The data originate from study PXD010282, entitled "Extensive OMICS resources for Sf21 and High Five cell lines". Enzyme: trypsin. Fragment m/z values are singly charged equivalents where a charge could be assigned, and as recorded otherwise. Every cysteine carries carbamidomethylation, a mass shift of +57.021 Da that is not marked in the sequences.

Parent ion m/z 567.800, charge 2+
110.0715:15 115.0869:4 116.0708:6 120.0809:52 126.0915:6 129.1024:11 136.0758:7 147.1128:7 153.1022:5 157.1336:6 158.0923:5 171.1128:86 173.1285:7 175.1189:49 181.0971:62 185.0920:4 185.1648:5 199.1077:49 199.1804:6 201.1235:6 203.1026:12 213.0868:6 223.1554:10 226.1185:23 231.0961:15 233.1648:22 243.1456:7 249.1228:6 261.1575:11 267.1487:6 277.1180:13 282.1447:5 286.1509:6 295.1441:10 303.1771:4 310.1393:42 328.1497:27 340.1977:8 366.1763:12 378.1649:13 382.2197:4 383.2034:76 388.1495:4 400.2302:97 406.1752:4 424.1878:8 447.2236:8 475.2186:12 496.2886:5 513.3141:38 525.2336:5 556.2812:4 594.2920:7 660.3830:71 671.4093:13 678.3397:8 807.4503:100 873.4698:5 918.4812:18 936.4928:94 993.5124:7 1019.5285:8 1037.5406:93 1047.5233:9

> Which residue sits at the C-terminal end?
Arginine (R).

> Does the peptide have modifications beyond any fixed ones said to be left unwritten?
Nope.

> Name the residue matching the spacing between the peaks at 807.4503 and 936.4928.
Difference 129.0425, in line with glutamate (E) (residue mass 129.0426).

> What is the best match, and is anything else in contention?
PTEFFIPQR
Confidence in the match: 99%

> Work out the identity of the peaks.
120.0809 [immonium F], 158.0923 [y1-NH3+], 171.1128 [a2+], 175.1189 [y1+], 181.0971 [b2-H2O+], 199.1077 [b2+], 203.1026 [internal-TE-CO], 213.0868 [internal-TE-H2O], 226.1185 [internal-PQ], 231.0961 [internal-TE], 233.1648 [internal-FI-CO], 249.1228 [internal-EF-CO], 261.1575 [internal-FI], 267.1487 [internal-FF-CO], 277.1180 [internal-EF], 286.1509 [y2-NH3+], 295.1441 [internal-FF], 303.1771 [y2+], 310.1393 [b3-H2O+], 328.1497 [b3+], 378.1649 [internal-TEF], 382.2197 [y3-H2O+], 383.2034 [y3-NH3+], 400.2302 [y3+], 406.1752 [internal-EFF-H2O], 424.1878 [internal-EFF], 447.2236 [a4+], 475.2186 [b4+], 496.2886 [y4-NH3+], 513.3141 [y4+], 525.2336 [internal-TEFF], 660.3830 [y5+], 807.4503 [y6+], 918.4812 [y7-H2O+], 936.4928 [y7+], 1019.5285 [y8-H2O+], 1037.5406 [y8+]